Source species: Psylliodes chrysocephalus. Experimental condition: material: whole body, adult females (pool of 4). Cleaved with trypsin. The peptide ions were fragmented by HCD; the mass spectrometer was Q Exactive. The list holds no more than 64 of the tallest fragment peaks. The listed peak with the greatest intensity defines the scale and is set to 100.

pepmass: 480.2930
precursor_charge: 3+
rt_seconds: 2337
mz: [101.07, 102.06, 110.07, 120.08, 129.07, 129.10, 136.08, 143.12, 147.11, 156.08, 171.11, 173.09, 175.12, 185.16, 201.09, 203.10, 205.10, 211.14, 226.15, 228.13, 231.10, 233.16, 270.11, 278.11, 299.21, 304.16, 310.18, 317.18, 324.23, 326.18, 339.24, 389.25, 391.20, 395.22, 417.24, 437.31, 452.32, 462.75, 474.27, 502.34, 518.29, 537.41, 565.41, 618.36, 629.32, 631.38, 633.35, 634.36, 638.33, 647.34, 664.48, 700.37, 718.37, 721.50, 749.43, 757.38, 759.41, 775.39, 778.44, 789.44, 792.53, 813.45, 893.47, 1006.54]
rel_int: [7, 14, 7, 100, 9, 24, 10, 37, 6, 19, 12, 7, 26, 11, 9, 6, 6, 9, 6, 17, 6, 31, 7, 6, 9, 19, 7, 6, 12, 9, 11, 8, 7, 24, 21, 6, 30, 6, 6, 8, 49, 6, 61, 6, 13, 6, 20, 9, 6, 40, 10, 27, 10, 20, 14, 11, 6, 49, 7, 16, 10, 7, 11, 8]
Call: KPLIIVGAETLER - 99%
Matched intensity: 52%
Cleavages seen: 11 of 12
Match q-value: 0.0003
From protein: NADH-ubiquinone oxidoreductase 75 kDa subunit, mitochondrial (PSYICH_LOCUS8781, A0A9P0D0V9)
Location: 479-491
Taxon: Psylliodes chrysocephalus
Measured neutral mass: 1437.857 Da
Peak annotations:
ion	m/z
int. GA-CO	101.07
E immonium	102.06
int. GA	129.07
int. AE-CO	173.09
y1+	175.12
int. AE	201.09
int. ET-CO	203.10
int. PL	211.14
b2+	226.15
int. VGA	228.13
int. ET	231.10
y2+	304.16
b6-NH3++	324.23
b3+	339.24
y3+	417.24
int. PLII	437.31
b4+	452.32
y4+	518.29
a5+	537.41
b5+	565.41
y5-H2O+	629.32
y5+	647.34
b6+	664.48
y6-H2O+	700.37
y6+	718.37
b7+	721.50
y7-H2O+	757.38
y7+	775.39
b8+	792.53
Probable co-eluting peptide: FGTELDFEINKK (3+, m/z 480.92): y1+ 147.11, b2+ 205.10, y3+ 389.25, y4+ 502.34, y5+ 631.38, y6+ 778.44, y7+ 893.47